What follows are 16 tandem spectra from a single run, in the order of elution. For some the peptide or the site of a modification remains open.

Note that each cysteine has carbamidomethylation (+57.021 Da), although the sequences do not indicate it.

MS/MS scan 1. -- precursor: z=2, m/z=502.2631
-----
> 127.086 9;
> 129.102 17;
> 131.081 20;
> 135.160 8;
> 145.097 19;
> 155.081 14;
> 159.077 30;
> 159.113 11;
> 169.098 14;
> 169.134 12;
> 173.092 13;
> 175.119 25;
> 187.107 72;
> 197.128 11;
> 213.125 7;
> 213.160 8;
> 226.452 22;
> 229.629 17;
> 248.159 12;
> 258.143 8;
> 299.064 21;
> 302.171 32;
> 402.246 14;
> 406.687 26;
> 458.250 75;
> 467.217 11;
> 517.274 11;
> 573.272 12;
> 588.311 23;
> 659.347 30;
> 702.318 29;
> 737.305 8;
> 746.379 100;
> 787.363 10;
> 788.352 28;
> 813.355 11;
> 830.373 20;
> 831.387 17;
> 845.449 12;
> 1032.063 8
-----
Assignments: 175.119 is y1 | 402.246 is y3 | 517.274 is y4 | 588.311 is y5 | 659.347 is y6 | 746.379 is y7 | 845.449 is y8 | 159.077 is b2 | 258.143 is b3 | 131.081 is a2
Potential peptides:
  SAVSAADNLR: 0.99
PTMs: none
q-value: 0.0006

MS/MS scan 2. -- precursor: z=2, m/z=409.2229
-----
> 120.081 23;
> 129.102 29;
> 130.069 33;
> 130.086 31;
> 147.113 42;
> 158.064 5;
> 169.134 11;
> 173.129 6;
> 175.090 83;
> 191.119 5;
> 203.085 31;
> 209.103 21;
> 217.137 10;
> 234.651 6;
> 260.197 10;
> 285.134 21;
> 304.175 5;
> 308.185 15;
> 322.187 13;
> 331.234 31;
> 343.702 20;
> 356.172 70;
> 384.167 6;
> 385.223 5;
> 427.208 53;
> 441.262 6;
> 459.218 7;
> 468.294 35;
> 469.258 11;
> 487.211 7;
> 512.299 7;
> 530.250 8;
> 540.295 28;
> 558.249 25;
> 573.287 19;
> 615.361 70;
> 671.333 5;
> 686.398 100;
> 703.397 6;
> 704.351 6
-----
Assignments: 147.113 is y1 | 260.197 is y2 | 331.234 is y3 | 468.294 is y4 | 234.651 is y4++ | 615.361 is y5 | 308.185 is y5++ | 686.398 is y6 | 343.702 is y6++ | 203.085 is b2 | 487.211 is b4 | 558.249 is b5 | 671.333 is b6 | 129.102 is y1-H2O | 130.086 is y1-NH3 | 175.090 is a2 | 459.218 is a4 | 530.250 is a5 | 209.103 is HA internal | 285.134 is FH internal | 322.187 is HAI internal | 356.172 is AFH internal | 427.208 is AFHA internal | 469.258 is FHAI internal | 120.081 is immonium F
Potential peptides:
  MAFHAIK: 0.99
PTMs: none
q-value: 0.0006

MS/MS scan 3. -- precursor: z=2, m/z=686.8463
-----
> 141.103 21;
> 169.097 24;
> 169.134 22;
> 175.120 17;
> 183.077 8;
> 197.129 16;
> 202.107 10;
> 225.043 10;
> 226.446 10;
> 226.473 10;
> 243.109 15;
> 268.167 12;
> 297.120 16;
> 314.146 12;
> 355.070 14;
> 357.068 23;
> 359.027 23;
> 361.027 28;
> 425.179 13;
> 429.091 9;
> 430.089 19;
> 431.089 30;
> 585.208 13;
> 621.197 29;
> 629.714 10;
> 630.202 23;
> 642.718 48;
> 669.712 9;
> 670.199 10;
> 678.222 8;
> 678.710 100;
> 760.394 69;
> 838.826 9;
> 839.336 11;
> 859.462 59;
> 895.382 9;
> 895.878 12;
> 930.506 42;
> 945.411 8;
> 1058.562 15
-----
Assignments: 175.120 is y1 | 760.394 is y7 | 859.462 is y8 | 930.506 is y9 | 1058.562 is y10 | 183.077 is b2-H2O | 297.120 is b3-H2O | 425.179 is b4-H2O | 314.146 is ANQ internal
Potential peptides:
  EANQAVSNAEAIR: 0.90
PTMs: none
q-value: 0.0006

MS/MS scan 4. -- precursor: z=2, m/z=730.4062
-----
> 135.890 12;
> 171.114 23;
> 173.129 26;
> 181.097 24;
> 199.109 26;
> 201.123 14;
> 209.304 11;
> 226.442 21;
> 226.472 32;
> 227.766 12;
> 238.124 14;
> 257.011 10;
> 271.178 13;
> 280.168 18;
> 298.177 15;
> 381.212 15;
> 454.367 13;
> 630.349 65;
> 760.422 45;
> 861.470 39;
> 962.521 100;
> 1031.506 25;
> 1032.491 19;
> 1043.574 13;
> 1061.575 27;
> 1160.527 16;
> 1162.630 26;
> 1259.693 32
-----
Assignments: 760.422 is y8 | 861.470 is y9 | 962.521 is y10 | 1061.575 is y11 | 1162.630 is y12 | 1259.693 is y13 | 630.349 is y13++ | 201.123 is b2 | 298.177 is b3 | 1043.574 is y11-H2O | 280.168 is b3-H2O | 381.212 is b4-H2O | 173.129 is a2 | 171.114 is TP-CO internal | 181.097 is TP-H2O internal | 199.109 is TP internal
Potential peptides:
  VTPTVTTGPITGSTK: 0.90
PTMs: none
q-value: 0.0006

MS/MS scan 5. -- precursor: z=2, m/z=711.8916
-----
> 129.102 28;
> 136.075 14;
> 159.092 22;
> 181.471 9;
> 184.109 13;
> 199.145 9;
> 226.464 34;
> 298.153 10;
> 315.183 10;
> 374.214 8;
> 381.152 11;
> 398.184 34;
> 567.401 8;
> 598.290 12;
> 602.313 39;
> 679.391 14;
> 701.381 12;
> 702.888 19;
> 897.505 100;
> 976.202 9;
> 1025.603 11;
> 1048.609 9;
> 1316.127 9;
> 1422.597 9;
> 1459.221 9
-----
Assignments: 602.313 is y6 | 701.381 is y7 | 897.505 is y9 | 1025.603 is y10 | 398.184 is b3 | 129.102 is y1-H2O | 381.152 is b3-NH3 | 184.109 is a2 | 702.888 is precursor-H2O++ | 199.145 is VV internal | 315.183 is WK internal | 159.092 is immonium W
Potential peptides:
  NPWKPVVPTAEGK: 0.90
PTMs: none
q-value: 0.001

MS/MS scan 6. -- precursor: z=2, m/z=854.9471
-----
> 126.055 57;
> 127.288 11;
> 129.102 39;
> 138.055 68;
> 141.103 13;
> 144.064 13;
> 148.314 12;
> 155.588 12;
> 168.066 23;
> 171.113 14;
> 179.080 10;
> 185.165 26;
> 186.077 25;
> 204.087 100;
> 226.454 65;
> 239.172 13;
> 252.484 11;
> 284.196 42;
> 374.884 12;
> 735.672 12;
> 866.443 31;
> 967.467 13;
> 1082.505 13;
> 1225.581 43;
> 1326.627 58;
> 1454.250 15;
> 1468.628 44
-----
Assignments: 866.443 is y8 | 1225.581 is y12 | 1326.627 is y13 | 171.113 is b2 | 284.196 is b3
Potential peptides:
  VAIVTGSNTGLGYETAR: 0.90
PTMs: none
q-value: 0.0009

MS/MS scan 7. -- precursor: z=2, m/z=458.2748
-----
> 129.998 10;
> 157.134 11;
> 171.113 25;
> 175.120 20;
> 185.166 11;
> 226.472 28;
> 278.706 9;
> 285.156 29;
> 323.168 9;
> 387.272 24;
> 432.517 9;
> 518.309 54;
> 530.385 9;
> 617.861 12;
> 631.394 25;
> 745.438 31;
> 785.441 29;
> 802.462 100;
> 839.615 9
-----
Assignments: 175.120 is y1 | 387.272 is y3 | 518.309 is y4 | 631.394 is y5 | 745.438 is y6 | 802.462 is y7 | 171.113 is b2 | 285.156 is b3 | 785.441 is y7-NH3
Potential peptides:
  IGNLMLVR: 0.99
PTMs: none
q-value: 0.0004

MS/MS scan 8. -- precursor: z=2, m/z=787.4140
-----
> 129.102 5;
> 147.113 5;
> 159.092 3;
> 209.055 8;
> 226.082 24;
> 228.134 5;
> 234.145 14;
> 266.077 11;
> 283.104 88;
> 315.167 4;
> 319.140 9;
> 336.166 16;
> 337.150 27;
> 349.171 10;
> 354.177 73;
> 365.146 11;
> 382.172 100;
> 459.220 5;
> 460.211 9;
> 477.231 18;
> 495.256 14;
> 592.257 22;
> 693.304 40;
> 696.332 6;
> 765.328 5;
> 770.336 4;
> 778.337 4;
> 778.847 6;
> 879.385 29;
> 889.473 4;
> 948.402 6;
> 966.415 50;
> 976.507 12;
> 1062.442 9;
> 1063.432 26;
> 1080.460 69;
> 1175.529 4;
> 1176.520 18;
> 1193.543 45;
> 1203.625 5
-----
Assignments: 889.473 is y9 | 976.507 is y10 | 1203.625 is y12
Potential peptides:
  GELANLSSSEIAAGVR: 0.60

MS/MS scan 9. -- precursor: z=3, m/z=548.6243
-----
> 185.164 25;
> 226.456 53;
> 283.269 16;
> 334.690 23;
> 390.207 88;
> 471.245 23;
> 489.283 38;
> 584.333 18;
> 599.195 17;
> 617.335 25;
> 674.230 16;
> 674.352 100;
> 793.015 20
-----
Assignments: 390.207 is y4 | 489.283 is y5 | 617.335 is y7 | 674.352 is y8 | 471.245 is b4 | 584.333 is b5 | 185.164 is a2
Potential peptides:
  IVEELADSLGGAVGASR: 0.90
PTMs: none
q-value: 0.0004

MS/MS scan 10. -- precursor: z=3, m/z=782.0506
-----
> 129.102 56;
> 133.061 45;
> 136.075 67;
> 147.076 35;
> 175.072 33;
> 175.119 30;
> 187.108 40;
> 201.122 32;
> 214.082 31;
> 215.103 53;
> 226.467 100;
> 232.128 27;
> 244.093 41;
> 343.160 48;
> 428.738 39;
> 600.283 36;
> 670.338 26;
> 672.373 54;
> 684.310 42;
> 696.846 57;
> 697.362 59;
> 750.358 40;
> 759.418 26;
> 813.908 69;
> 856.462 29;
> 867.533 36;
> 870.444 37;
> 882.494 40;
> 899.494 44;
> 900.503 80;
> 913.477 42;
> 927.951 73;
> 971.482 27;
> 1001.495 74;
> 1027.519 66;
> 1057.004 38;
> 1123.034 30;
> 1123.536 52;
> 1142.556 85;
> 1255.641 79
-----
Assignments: 175.119 is y1 | 672.373 is y7 | 759.418 is y8 | 856.462 is y9 | 428.738 is y9++ | 913.477 is y10 | 1027.519 is y12 | 1142.556 is y13 | 1255.641 is y14 | 696.846 is y15++ | 813.908 is y17++ | 870.444 is y18++ | 927.951 is y19++ | 1001.495 is y20++ | 1123.034 is y22++ | 215.103 is b2 | 343.160 is b3 | 1057.004 is y21-NH3++ | 187.108 is a2 | 244.093 is DQ internal | 136.075 is immonium Y | 1123.536 is y22++ 13C
Potential peptides:
  VDQFDIYAHLDGGGPSGQAGALR: 0.99
PTMs: none
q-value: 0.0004

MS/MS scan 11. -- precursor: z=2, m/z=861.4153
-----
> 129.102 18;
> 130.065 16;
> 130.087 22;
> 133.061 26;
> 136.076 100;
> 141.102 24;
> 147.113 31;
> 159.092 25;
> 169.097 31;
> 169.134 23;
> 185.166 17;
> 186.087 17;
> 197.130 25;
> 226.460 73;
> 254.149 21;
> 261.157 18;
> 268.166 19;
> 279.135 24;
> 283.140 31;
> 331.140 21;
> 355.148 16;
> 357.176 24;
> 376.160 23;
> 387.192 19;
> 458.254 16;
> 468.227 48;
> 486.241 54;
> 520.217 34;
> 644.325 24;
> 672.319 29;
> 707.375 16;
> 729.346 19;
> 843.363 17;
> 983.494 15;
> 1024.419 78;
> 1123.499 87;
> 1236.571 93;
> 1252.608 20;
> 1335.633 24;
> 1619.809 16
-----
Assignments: 1024.419 is y8 | 1123.499 is y9 | 1236.571 is y10 | 1335.633 is y11 | 387.192 is b4 | 254.149 is b3-H2O
Potential peptides:
  GTLDVLVDEEEFEAR: 0.90
PTMs: none
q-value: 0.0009

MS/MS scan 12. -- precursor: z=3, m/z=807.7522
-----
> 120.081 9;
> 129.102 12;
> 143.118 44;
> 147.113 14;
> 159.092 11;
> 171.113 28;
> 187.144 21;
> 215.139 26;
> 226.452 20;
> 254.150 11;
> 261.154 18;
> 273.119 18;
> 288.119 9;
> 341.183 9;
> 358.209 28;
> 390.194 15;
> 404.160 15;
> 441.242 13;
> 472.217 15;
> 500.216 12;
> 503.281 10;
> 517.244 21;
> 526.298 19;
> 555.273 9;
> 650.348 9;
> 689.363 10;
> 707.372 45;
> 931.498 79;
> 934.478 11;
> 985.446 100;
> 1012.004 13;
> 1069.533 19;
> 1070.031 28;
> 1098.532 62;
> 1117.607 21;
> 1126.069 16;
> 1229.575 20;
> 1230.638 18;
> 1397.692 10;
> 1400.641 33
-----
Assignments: 147.113 is y1 | 261.154 is y2 | 358.209 is y3 | 526.298 is y5 | 689.363 is y6 | 1397.692 is y13 | 1012.004 is y19++ | 1069.533 is y20++ | 1126.069 is y21++ | 171.113 is b2 | 129.102 is y1-H2O | 341.183 is y3-NH3 | 143.118 is a2 | 1070.031 is y20++ 13C
Potential peptides:
  AVIDGVEQLVHDGSALQYPAPNK: 0.90
PTMs: none
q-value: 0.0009

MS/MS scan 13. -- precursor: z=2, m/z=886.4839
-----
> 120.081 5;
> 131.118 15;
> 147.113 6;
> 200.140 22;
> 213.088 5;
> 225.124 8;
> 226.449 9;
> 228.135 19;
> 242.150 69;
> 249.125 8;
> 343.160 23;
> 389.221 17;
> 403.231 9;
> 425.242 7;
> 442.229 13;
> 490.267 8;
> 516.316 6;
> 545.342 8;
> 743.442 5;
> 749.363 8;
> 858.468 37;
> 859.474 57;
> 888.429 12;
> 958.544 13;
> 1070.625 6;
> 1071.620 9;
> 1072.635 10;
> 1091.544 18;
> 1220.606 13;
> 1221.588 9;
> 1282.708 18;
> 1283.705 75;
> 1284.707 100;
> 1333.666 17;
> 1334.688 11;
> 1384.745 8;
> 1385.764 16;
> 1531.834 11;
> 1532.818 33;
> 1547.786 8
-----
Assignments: 545.342 is y5 | 858.468 is y8 | 1070.625 is y10 | 1282.708 is y12 | 242.150 is b2 | 389.221 is b3 | 490.267 is b4 | 225.124 is b2-NH3 | 425.242 is PDLV internal | 120.081 is immonium F
Potential peptides:
  IQFTPDLVPTDIVGTR: 0.90
PTMs: none
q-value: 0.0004

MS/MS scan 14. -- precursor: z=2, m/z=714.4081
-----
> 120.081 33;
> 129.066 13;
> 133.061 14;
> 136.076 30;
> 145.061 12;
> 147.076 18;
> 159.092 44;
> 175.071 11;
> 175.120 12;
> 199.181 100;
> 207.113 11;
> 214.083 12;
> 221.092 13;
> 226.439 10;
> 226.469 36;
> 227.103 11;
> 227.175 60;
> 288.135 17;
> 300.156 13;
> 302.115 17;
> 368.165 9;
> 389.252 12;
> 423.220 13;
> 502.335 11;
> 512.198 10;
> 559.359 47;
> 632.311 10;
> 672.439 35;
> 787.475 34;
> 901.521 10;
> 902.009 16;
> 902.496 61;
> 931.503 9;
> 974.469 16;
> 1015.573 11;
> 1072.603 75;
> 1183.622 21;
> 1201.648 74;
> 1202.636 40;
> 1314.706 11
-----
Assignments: 175.120 is y1 | 389.252 is y3 | 502.335 is y4 | 559.359 is y5 | 672.439 is y6 | 787.475 is y7 | 902.496 is y8 | 1015.573 is y9 | 1072.603 is y10 | 1201.648 is y11 | 227.175 is b2 | 1183.622 is y11-H2O | 199.181 is a2 | 300.156 is LEG internal
Potential peptides:
  LLEGLDDIGLTLR: 0.99
PTMs: none
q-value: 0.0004

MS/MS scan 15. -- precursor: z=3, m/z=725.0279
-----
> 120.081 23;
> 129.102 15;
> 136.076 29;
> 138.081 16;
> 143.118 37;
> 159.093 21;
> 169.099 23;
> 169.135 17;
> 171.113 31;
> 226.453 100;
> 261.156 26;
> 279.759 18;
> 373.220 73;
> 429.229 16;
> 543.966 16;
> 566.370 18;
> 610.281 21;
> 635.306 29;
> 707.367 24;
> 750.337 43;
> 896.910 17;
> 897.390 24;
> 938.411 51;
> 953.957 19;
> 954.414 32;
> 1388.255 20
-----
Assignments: 373.220 is y3 | 635.306 is y5 | 750.337 is y6 | 938.411 is y8 | 896.910 is y17++ | 171.113 is b2 | 143.118 is a2 | 120.081 is immonium F
Potential peptides:
  AVLPIM[+15.9949]NPGGGIVGMDFDPTR: 0.80
  AVLPIMNPGGGIVGM[+15.9949]DFDPTR: 0.05
Too few site-determining ions to place the modification firmly.

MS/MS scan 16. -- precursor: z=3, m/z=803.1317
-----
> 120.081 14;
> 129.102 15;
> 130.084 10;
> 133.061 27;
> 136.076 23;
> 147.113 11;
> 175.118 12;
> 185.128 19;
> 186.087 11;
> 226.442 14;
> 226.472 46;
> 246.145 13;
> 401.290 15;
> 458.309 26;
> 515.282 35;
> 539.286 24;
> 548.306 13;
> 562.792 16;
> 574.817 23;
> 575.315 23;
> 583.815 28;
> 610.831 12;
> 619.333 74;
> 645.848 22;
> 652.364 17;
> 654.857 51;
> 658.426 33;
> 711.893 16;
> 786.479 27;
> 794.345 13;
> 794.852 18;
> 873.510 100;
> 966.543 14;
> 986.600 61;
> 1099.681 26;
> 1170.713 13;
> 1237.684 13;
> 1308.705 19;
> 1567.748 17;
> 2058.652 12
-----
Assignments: 175.118 is y1 | 401.290 is y3 | 458.309 is y4 | 658.426 is y6 | 786.479 is y7 | 873.510 is y8 | 986.600 is y9 | 1099.681 is y10 | 1170.713 is y11 | 185.128 is b2 | 548.306 is b11++ | 583.815 is b12++ | 1237.684 is b13 | 619.333 is b13++ | 1308.705 is b14 | 654.857 is b14++ | 539.286 is b11-H2O++ | 574.817 is b12-H2O++ | 575.315 is b12-NH3++ | 610.831 is b13-NH3++ | 645.848 is b14-H2O++ | 966.543 is b20-H2O++
Potential peptides:
  ALTGRPGVNQTAAALLSQTVGLLR: 0.99
PTMs: none
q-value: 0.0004

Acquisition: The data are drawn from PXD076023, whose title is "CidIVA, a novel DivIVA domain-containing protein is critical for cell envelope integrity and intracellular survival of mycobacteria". Experimental condition: organism: Mycobacterium smegmatis; material: cell lysate immunoprecipitate; treatment: anti-FLAG pull-down; time: 12 h growth. The proteins were cleaved with trypsin. Which instrument and fragmentation? orbitrap and HCD.